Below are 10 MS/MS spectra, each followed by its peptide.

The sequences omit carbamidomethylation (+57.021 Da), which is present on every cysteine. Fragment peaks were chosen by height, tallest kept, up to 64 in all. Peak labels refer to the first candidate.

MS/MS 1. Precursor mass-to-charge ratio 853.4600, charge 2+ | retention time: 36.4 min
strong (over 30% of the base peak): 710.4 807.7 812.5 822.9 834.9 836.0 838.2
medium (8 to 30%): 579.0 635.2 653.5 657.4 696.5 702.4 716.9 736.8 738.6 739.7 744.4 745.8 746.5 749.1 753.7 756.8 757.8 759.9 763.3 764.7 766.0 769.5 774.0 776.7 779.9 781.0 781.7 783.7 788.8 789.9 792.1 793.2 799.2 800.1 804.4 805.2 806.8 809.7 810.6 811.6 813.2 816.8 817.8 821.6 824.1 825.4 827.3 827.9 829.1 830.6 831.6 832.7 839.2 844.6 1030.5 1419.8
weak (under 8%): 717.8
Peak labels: 745.8 is y6+; 816.8 is y7+; 1419.8 is y12+; 844.6 is precursor-H2O++; 817.8 is y7+ iso1
Proposed peptides:
* SKAPTFEEALKESLR (90%)
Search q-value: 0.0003
Protein's organism: Staphylococcus aureus
Order taken from the database: S1-A3, P4-E8, L10-R15

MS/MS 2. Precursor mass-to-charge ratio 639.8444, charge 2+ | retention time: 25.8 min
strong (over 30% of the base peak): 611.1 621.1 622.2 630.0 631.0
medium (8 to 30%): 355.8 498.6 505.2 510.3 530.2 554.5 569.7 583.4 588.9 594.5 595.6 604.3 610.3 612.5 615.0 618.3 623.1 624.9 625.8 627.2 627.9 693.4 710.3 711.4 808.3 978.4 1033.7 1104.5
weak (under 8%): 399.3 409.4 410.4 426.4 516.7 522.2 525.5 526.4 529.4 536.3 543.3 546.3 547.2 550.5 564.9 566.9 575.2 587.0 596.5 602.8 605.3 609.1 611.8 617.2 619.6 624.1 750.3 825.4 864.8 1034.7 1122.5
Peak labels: 710.3 is y5+; 355.8 is y5++; 825.4 is y6+; 498.6 is y8++; 583.4 is y10++; 1104.5 is b10+; 530.2 is y4-NH3+; 808.3 is y6-NH3+; 978.4 is y8-NH3+; 426.4 is a5+; 631.0 is precursor-H2O++; 711.4 is y5+ iso1
Proposed peptides:
* LGLGLDYSRER (99%)
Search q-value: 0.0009
Protein's organism: Staphylococcus aureus
Order taken from the database: G2-L3, G4-L5, Y7-E10

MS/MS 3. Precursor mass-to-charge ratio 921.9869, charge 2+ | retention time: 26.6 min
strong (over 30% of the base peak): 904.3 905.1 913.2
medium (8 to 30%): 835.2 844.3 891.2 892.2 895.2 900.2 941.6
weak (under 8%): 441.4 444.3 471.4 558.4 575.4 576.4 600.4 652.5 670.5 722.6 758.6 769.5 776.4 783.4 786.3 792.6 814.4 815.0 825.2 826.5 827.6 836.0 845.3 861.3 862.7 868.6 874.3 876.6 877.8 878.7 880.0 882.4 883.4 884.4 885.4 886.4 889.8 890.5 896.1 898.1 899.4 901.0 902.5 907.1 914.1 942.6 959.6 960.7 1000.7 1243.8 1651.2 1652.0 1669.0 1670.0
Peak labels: 600.4 is y4+; 844.3 is y6+; 959.6 is y7+; 878.7 is y14++; 670.5 is b6+; 769.5 is b7+; 884.4 is b8+; 835.2 is b14++; 826.5 is y6-H2O+; 941.6 is y7-H2O+; 913.2 is precursor-H2O++; 845.3 is y6+ iso1; 885.4 is b8+ iso1; 960.7 is y7+ iso1
Proposed peptides:
* SNEILIVDDEDRIRR (99%)
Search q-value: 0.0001
Order taken from the database: N2-I6, E10-D11, R12-R14

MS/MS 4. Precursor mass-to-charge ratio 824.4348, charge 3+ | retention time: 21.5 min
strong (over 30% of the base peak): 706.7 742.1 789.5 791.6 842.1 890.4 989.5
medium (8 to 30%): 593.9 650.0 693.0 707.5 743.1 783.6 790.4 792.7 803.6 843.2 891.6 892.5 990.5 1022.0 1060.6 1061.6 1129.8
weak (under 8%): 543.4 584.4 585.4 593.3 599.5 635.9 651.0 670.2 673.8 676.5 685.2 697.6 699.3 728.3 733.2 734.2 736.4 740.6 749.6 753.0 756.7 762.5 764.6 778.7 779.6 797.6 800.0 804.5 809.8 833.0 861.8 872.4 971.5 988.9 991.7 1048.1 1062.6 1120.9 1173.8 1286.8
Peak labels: 789.5 is y7+; 890.4 is y8+; 989.5 is y9+; 1060.6 is y10+; 1173.8 is y11+; 1286.8 is y12+; 1022.0 is y18++; 749.6 is b6+; 650.0 is b11++; 706.7 is b12++; 742.1 is b13++; 791.6 is b14++; 842.1 is b15++; 971.5 is y9-H2O+; 790.4 is y7+ iso1; 891.6 is y8+ iso1; 990.5 is y9+ iso1; 1061.6 is y10+ iso1
Proposed peptides:
* TISKYRPHSDIIAVTPSEETAR (90%)
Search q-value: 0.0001
Protein's organism: Staphylococcus aureus
Order taken from the database: T1-K4, Y5-R6, P7-D10, P16-R22

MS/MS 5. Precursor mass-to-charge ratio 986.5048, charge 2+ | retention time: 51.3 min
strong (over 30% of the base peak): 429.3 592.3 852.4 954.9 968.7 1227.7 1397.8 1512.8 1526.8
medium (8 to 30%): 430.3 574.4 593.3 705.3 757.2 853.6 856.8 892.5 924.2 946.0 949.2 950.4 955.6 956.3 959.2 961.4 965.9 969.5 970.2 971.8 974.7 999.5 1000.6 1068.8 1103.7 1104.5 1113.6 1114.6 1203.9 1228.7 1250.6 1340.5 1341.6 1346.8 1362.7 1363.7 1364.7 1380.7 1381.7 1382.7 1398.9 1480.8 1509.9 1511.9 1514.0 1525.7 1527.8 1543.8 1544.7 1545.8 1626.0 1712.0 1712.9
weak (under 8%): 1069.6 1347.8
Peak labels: 429.3 is y4+; 592.3 is y5+; 705.3 is y6+; 852.4 is y7+; 999.5 is y8+; 1113.6 is y9+; 1227.7 is y10+; 1340.5 is y11+; 1397.8 is y12+; 1511.9 is y13+; 1712.0 is y15+; 1380.7 is b12+; 1543.8 is b13+; 574.4 is y5-H2O+; 955.6 is b9-H2O+; 1250.6 is b11-NH3+; 1362.7 is b12-H2O+; 1363.7 is b12-NH3+; 1525.7 is b13-H2O+; 1526.8 is b13-NH3+; 430.3 is y4+ iso1; 593.3 is y5+ iso1; 853.6 is y7+ iso1; 1000.6 is y8+ iso1; 1114.6 is y9+ iso1; 1228.7 is y10+ iso1; 1364.7 is b12-NH3+ iso1; 1398.9 is y12+ iso1; 1527.8 is b13-NH3+ iso1; 1544.7 is b13+ iso1
Proposed peptides:
* IM(ox)SLNGLNNFFIYPGQK (99%)
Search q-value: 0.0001
Order taken from the database: I1-M2, S3-L4, P14-K17

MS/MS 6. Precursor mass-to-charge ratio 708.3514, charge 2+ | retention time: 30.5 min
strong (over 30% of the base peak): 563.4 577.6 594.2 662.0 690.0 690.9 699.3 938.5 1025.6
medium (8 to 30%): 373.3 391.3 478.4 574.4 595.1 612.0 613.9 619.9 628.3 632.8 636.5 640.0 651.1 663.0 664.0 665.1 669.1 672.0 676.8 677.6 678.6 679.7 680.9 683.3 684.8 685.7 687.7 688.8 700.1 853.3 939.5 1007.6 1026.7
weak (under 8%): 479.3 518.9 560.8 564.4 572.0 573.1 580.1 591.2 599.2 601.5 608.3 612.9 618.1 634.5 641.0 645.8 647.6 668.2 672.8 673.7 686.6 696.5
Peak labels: 563.4 is y5+; 938.5 is y8+; 1025.6 is y9+; 577.6 is y10++; 391.3 is b3+; 478.4 is b4+; 853.3 is b7+; 373.3 is b3-H2O+; 699.3 is precursor-H2O++; 479.3 is b4+ iso1; 564.4 is y5+ iso1; 939.5 is y8+ iso1; 1026.7 is y9+ iso1
Proposed peptides:
* FDKSPYDGFAIR (99%)
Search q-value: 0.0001
Protein's organism: Staphylococcus aureus
Order taken from the database: F1-D2, P5-D7, G8-R12

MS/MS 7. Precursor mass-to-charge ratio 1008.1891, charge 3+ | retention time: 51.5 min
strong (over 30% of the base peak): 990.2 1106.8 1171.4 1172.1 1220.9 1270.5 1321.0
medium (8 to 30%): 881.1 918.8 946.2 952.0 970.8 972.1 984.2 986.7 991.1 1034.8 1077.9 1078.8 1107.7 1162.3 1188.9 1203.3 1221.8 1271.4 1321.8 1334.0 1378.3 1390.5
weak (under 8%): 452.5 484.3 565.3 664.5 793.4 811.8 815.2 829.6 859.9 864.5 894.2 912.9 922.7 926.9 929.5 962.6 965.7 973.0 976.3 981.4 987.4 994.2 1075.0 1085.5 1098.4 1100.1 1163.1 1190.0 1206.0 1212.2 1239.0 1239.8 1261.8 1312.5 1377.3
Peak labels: 984.2 is y18++; 1034.8 is y19++; 1077.9 is y20++; 1106.8 is y21++; 1171.4 is y22++; 1220.9 is y23++; 1270.5 is y24++; 1321.0 is y25++; 881.1 is y25+++; 1377.3 is y26++; 918.8 is y26+++; 970.8 is y28+++; 484.3 is b5+; 864.5 is b17++; 1390.5 is b27++; 1162.3 is y22-H2O++; 565.3 is b6-H2O+; 664.5 is b7-H2O+; 793.4 is b8-H2O+
Proposed peptides:
* IGVLTVVEGSTDEEAARDVAM(ox)HIAAINPK (90%)
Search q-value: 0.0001
Protein's organism: Staphylococcus aureus
Order taken from the database: G2-V3, D12-R17, D18-N27, P28-K29

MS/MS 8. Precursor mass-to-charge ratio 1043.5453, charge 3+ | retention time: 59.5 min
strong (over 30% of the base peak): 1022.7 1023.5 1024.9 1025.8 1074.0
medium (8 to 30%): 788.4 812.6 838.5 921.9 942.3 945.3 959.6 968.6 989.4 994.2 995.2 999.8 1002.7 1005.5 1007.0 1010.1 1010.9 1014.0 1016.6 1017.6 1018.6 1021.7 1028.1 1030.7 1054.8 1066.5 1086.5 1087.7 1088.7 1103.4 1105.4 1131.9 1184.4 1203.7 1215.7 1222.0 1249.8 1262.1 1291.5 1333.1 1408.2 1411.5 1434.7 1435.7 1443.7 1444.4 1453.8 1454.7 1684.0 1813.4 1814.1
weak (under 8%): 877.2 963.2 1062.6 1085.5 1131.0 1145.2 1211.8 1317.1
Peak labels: 812.6 is y7+; 959.6 is y8+; 1030.7 is y9+; 1087.7 is y10+; 1215.7 is y11+; 838.5 is y15++; 968.6 is y17++; 1024.9 is y27+++; 1453.8 is b13+; 1021.7 is b18++; 1085.5 is b20++; 1005.5 is b9-H2O+; 1435.7 is b13-H2O+; 995.2 is y18-H2O++ or b27+++; 1088.7 is y10+ iso1; 1454.7 is b13+ iso1
Proposed peptides:
* GVVSTM(ox)ERFVAFLTEETKGAFPTWLAPK (90%)
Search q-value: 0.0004
Protein's organism: Staphylococcus aureus
Order taken from the database: V2-A11, F12-L13, T14-T17, P22-K28

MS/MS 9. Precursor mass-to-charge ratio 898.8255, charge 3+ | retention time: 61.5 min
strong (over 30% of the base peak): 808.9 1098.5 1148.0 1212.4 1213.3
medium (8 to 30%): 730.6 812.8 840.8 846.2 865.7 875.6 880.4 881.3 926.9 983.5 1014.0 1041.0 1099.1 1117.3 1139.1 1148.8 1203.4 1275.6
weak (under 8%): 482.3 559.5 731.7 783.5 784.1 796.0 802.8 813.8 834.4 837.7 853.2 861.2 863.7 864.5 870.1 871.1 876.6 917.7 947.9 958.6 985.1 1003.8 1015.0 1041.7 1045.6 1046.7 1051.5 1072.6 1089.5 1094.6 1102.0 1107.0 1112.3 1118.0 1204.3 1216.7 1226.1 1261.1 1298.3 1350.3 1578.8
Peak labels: 875.6 is y8+; 1003.8 is y9+; 812.8 is y14++; 870.1 is y15++; 926.9 is y16++; 983.5 is y17++; 1041.0 is y18++; 1098.5 is y19++; 1148.0 is y20++; 1212.4 is y21++; 808.9 is y21+++; 1578.8 is b14+; 1203.4 is y21-H2O++; 730.6 is b7+ or y13++; 846.2 is y22+++ or b15++; 876.6 is y8+ iso1
Proposed peptides:
* TGIEVDDLIDYTKDIKNLVVGFVK (90%)
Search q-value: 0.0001
Order taken from the database: T1-I3, Y11-D14, N17-K24

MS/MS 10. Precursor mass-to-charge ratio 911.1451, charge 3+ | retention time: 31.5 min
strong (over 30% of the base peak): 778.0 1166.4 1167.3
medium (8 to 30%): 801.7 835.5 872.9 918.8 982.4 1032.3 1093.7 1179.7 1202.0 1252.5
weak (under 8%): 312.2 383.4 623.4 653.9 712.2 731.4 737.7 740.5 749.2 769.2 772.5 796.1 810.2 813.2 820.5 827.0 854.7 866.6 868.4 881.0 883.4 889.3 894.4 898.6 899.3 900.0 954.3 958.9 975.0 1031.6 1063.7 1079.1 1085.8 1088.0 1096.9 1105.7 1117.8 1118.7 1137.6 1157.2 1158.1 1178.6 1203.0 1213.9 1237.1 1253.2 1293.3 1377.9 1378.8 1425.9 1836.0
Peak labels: 623.4 is y5+; 1063.7 is y8+; 653.9 is y10++; 1377.9 is y11+; 982.4 is y17++; 1031.6 is y18++; 1117.8 is y20++; 1166.4 is y21++; 1202.0 is y22++; 801.7 is y22+++; 1252.5 is y23++; 872.9 is y24+++; 1425.9 is b15+; 1105.7 is b21++; 1293.3 is b24++; 883.4 is y7-NH3+; 1179.7 is b12-NH3+; 1378.8 is y11+ iso1
Proposed peptides:
* DLTAPTAVKPTTSAAKDYNYTYVIK (99%)
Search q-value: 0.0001
Order taken from the database: T6-A7, K9-A14, K16-D17, Y18-Y20, Y22-I24

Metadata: Derived from Staphylococcus aureus. Conditions of this sample: genotype: srtA deletion; treatment: albumin bait; extract: albumin pull-down. Protease used: trypsin. Data were collected with CID fragmentation on LTQ Orbitrap Elite. Fragment m/z values are accurate only to about 0.5.